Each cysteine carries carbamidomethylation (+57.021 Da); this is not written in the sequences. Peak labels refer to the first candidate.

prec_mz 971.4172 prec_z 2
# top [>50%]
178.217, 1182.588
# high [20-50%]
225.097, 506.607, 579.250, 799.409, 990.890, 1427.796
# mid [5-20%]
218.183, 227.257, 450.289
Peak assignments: 225.097 (b(2)), 799.409 (y(7)), 1182.588 (y(11))
Rank 1: SHCCSQPGTQPAQEAQR (confidence 60%); alternatively something unlisted (confidence 40%)

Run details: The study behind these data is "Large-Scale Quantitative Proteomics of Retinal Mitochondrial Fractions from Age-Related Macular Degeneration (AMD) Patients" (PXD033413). The sample analysed here came from Homo sapiens. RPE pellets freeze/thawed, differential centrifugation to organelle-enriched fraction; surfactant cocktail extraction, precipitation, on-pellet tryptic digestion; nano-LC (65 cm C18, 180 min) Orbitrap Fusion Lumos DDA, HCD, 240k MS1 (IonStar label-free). The sample: material: retinal pigment epithelium, organelle-enriched fraction; clinical group: early AMD (Minnesota Grading System stage 2). Digested with trypsin. The instrument used was Orbitrap Fusion Lumos.